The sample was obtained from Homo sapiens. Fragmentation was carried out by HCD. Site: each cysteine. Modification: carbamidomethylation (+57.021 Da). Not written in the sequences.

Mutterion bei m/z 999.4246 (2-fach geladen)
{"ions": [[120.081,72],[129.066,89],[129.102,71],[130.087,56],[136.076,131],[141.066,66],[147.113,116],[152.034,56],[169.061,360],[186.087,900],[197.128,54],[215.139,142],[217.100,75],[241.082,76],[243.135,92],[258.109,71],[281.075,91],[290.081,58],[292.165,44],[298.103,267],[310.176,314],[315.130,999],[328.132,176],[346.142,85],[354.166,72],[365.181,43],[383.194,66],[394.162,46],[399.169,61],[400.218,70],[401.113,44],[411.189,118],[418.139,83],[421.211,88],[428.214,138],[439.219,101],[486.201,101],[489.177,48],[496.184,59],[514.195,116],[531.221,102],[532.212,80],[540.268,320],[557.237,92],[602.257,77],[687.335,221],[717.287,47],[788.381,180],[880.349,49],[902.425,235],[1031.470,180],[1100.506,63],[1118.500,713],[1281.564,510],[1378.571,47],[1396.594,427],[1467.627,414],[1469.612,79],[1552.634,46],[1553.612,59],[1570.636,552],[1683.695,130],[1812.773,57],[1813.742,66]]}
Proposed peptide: QELCADYSENTFTEYK
Posterior probability: 98%
Runners-up: nothing close
Modified residues: only the fixed ones
Precursor error: -0.7 ppm
Intensity explained: 49%
Protein: Vitamin D-binding protein (GC, P02774)
Observed mass: 1996.835 Da
Residues whose order the peaks leave open: Q1-E2, L3-C4
Annotated peaks: immonium F 120.08 | y1-H2O 129.10 | y1-NH3 130.09 | immonium Y 136.08 | y1 147.11 | EL-CO internal 215.14 | b2-NH3 241.08 | EL internal 243.14 | b2 258.11 | y2-H2O 292.17 | y2 310.18 | b3-NH3 354.17 | TEY internal 394.16 | y3-H2O 421.21 | y3 439.22 | b4-NH3 514.20 | b4 531.22 | y4 540.27 | b5 602.26 | y5 687.34 | b6 717.29 | y6 788.38 | b7 880.35 | y7 902.43 | y8 1031.47 | y9 1118.50 | y10 1281.56 | y11-H2O 1378.57 | y11 1396.59 | y12 1467.63